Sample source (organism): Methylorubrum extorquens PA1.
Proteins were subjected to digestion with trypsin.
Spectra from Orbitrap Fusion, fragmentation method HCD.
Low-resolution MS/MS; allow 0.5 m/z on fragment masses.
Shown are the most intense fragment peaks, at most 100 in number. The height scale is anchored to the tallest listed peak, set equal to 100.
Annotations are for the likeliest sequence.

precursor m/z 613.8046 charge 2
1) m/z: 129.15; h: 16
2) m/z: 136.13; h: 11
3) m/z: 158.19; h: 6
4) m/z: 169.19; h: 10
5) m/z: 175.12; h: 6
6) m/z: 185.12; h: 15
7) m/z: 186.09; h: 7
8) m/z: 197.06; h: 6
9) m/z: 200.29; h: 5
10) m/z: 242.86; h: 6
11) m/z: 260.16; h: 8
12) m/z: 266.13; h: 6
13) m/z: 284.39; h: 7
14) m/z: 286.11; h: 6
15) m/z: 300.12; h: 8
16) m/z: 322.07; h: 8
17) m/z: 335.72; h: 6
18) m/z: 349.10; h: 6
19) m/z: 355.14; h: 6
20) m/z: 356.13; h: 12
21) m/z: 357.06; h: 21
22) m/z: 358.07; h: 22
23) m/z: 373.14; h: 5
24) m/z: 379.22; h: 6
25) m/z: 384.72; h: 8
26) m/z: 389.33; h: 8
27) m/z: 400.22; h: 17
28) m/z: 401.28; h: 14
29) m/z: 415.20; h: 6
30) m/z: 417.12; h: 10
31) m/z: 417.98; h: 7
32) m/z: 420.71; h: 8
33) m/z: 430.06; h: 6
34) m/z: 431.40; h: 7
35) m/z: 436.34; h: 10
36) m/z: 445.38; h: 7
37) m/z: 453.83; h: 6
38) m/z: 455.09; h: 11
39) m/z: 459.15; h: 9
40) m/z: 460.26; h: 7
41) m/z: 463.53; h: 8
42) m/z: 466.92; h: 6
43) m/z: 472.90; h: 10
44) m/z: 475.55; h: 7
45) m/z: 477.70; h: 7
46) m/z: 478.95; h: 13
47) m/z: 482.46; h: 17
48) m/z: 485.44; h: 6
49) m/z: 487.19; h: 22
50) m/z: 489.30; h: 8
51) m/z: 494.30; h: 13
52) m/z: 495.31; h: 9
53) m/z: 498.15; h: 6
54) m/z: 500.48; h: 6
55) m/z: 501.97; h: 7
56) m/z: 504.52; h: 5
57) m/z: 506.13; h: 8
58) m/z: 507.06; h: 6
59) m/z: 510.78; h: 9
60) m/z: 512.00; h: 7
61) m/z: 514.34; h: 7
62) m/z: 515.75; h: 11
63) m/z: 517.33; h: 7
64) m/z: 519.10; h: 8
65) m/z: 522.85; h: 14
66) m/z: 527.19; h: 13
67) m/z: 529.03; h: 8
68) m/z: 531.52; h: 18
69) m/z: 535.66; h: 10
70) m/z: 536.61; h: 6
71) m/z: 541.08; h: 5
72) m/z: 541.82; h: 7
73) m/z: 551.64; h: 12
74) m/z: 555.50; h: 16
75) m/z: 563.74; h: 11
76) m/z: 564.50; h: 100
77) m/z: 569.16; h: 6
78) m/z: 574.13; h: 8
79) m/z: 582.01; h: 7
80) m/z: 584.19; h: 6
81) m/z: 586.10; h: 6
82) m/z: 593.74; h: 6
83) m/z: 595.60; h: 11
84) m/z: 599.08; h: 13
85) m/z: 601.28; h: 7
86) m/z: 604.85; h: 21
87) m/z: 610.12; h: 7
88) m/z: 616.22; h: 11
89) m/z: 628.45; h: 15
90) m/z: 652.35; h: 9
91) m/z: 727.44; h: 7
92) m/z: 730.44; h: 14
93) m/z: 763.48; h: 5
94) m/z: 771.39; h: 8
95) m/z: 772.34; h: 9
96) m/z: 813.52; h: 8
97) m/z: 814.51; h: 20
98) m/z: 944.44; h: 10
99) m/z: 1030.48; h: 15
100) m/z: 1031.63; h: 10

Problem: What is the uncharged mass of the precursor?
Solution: Subtract 1.00728 from the m/z and multiply the result by 2: 1225.595 Da.

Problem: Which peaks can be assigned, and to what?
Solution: y4+ (527.19), y5+ (628.45), y6+ (727.44), y7+ (814.51), y9+ (1030.48), y9++ (515.75), y10++ (564.50), b2+ (197.06), y1-H2O+ (129.15), a2+ (169.19), precursor-H2O++ (604.85), y9+ iso1 (1031.63)

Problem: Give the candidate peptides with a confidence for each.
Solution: VPSESVTDQHK
ID confidence: 0.99